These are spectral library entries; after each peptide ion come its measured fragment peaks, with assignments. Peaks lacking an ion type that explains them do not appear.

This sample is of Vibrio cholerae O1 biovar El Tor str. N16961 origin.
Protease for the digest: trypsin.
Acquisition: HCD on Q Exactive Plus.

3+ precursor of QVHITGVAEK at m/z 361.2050
101.071 6 a1
102.055 18 immonium E
110.071 57 immonium H
129.102 91 y1-H2O
130.086 51 y1-NH3
147.112 85 y1
157.096 9 internal GV
159.076 5 internal TG
171.111 2 internal VA
173.091 12 internal AE-CO
174.099 6 y3 2+
200.139 5 a2
201.086 19 internal AE
210.123 11 b2-H2O
211.106 10 b2-NH3
215.138 3 internal IT
223.154 6 internal HI-CO
228.133 17 b2
237.134 9 internal VH
251.149 8 internal HI
258.143 38 y2-H2O
276.152 23 y2
281.653 3 b5-NH3 2+
309.671 2 b6-H2O 2+
329.179 8 y3-H2O
347.188 100 y3
348.163 78 b3-NH3
352.193 2 internal HIT
357.175 5 internal GVAE
365.191 18 b3
409.217 5 internal HITG
427.740 5 y8 2+
446.257 13 y4
460.264 3 b4-H2O
461.248 23 b4-NH3
503.279 35 y5
562.295 18 b5-NH3
579.322 2 b5
604.328 33 y6
618.333 6 b6-H2O
619.317 48 b6-NH3
636.345 5 b6
700.377 2 y7-NH3
717.410 13 y7
789.423 2 b8-NH3
P(correct): 99%